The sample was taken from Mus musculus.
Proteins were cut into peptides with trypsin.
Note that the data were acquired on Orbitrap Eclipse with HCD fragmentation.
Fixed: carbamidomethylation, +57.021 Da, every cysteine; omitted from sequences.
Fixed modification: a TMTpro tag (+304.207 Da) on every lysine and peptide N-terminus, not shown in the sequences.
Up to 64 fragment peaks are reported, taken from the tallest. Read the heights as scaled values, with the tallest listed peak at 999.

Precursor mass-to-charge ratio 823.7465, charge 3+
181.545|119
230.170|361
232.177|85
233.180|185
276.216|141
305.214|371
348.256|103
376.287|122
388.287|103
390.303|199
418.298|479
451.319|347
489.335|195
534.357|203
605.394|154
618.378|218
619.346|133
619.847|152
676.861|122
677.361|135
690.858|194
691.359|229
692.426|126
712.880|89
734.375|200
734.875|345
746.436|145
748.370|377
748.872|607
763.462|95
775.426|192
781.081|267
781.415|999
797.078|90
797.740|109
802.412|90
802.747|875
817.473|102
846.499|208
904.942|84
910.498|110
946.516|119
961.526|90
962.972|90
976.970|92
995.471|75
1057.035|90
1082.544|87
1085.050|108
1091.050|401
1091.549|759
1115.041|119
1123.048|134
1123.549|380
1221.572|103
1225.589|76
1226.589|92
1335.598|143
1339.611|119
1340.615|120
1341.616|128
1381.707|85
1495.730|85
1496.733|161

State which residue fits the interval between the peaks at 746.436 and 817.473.
A residue mass of 71.037, that of alanine (A), matches the observed gap of 71.037.

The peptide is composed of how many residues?
Number of residues: 16.

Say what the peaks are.
305.214 [whole tag]; 390.303 [a(1)]; 418.298 [b(1)]; 451.319 [y(1)]; 489.335 [b(2)]; 534.357 [y(2)-CH4SO]; 605.394 [y(3)-CH4SO]; 618.378 [b(3)]; 690.858 [b(9)++]; 691.359 [b(9)++ iso1]; 692.426 [y(4)-CH4SO]; 746.436 [b(4)]; 748.370 [b(10)++]; 748.872 [b(10)++ iso1]; 763.462 [y(5)-CH4SO]; 802.412 [parent-CH4SO+++]; 817.473 [b(5)]; 910.498 [y(6)-CH4SO]; 946.516 [b(6)]; 1495.730 [b(10)]

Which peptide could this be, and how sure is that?
- LAEQAERYDDM[Oxidation]ASAM[Oxidation]K (0.99)

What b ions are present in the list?
b1, b2, b3, b4, b5, b6, b9 and b10.

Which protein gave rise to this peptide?
14-3-3 protein eta (Ywhah, P68510), residues 13 to 28.